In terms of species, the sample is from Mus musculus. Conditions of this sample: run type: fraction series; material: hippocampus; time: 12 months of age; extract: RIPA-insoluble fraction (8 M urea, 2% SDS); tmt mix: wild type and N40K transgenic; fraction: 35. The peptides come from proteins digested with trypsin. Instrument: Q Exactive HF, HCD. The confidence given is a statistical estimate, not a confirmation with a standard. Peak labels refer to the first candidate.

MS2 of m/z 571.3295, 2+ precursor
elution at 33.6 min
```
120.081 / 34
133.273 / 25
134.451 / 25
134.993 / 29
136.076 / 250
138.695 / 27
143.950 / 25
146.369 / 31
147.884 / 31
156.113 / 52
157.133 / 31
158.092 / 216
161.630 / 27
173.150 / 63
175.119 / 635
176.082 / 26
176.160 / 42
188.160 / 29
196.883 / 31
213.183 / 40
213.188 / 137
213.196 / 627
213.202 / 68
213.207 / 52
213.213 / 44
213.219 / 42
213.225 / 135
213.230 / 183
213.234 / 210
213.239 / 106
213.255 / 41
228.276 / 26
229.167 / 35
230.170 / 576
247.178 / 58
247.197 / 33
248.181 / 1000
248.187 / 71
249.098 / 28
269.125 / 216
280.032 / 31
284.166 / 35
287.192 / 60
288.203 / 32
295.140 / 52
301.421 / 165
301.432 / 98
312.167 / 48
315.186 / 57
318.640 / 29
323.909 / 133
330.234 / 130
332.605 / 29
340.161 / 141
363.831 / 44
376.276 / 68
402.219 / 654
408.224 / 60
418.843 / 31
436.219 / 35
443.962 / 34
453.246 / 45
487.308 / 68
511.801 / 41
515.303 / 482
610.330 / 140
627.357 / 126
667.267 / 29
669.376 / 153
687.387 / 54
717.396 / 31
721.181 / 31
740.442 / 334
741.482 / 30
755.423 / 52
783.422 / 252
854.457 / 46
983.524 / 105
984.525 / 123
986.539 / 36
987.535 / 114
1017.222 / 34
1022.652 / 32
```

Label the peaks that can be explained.
175.119 is y1; 288.203 is y2; 627.357 is y6; 740.442 is y7; 287.192 is b1; 402.219 is b2; 515.303 is b3; 669.376 is b5; 783.422 is b6; 854.457 is b7; 158.092 is y1-NH3; 610.330 is y6-NH3; 487.308 is a3; 755.423 is a6; 269.125 is PGN internal; 340.161 is PGNA internal; 453.246 is PGNAL internal; 230.170 is cleaved tag

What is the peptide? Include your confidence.
* [+229.1629]-GDLPGNALR: very high

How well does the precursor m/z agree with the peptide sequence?
A theoretical m/z of 571.3300 puts the error at -0.8 ppm.

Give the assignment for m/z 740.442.
Ion y7 is the peak at m/z 740.442: the last 7 residues (LPGNALR), charge 1+.

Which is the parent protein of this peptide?
Protein O-mannosyl-transferase TMEM260 (Tmem260, Q8BMD6), residues 436 to 444.

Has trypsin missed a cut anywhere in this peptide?
The peptide contains none.